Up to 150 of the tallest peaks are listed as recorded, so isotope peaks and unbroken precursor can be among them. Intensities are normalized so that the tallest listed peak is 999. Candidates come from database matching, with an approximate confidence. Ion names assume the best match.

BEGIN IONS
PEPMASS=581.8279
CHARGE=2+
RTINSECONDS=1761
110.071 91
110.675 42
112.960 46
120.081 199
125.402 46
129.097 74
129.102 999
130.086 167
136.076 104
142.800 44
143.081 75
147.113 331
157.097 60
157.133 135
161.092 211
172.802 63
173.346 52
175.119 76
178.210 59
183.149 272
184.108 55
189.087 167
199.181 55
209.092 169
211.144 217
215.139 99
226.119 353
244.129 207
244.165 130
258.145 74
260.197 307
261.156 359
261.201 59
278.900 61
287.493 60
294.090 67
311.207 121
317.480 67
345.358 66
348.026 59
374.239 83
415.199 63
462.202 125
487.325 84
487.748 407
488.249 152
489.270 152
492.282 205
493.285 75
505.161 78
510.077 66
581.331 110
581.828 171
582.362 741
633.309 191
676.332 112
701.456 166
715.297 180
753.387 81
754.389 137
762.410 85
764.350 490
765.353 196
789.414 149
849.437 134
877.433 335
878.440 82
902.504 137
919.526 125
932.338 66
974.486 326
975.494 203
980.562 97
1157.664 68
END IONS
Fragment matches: y1-H2O (129.102), y1-NH3 (130.086), y1 (147.113), b2-H2O (226.119), b2 (244.129), y4++ (244.165), y2 (261.156), y3 (374.239), b3 (462.202), y4 (487.325), prec++ (581.828), b5 (676.332), y6 (701.456), b6 (789.414), b7 (902.504), y7 (919.526)
ID: DKW[Dioxidation]TIIINK
Confidence: 90%
Mods: dioxidation on W3
Formula: C53H87N13O16
Precursor mass error: +1.6 ppm
From protein: DUF2911 domain-containing protein (Fjoh_4199, A5FC63)
Taxon: Flavobacterium johnsoniae
Neutral mass: 1161.641 Da
Residues the ladder does not order: D1-K2, T4-I5

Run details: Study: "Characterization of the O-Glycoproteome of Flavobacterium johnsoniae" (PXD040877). organism=Flavobacterium johnsoniae UW101. The sample: strain: UW101; extract: SDS-PAGE gel bands, trypsin digest. Proteins were cut into peptides with trypsin. Measured on Orbitrap Fusion Lumos.